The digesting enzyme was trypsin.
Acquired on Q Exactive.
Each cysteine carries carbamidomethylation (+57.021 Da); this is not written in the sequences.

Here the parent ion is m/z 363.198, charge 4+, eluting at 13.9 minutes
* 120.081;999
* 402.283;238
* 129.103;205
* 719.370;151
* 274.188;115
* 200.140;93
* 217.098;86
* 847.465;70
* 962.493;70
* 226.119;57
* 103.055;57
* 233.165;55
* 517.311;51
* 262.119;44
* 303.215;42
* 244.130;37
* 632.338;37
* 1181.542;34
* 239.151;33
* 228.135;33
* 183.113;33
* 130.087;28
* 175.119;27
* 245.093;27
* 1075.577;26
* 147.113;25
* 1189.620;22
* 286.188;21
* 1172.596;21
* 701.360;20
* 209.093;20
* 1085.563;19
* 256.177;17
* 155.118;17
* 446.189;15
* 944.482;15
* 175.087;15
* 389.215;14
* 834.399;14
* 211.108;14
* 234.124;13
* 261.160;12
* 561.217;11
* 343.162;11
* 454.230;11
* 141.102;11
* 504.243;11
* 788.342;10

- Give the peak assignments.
  147.113 y1 +K
303.215 y2 +R
402.283 y3 +V
517.311 y4 +D
632.338 y5 +D
719.370 y6 +S
847.465 y7 +K
962.493 y8 +D
1075.577 y9 +L
1189.620 y10 +N
261.160 b2 +LF
129.103 y1-H2O
130.087 y1-NH3
286.188 y2-NH3
701.360 y6-H2O
944.482 y8-H2O
1172.596 y10-NH3
233.165 a2
200.140 internal NL-CO
228.135 internal NL
234.124 internal FN-CO
244.130 internal DK
256.177 internal VR
262.119 internal FN
343.162 internal NLD
446.189 internal DKSD
120.081 immonium F

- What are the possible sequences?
  LFNLDKSDDVRK
Match confidence: 99%
Alternatives: n/a

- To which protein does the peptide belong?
  40S ribosomal protein S6 (PF3D7_1342000, Q8IDR9), residues 144 to 155.

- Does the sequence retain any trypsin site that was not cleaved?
  The peptide has 2, after K6 and R11.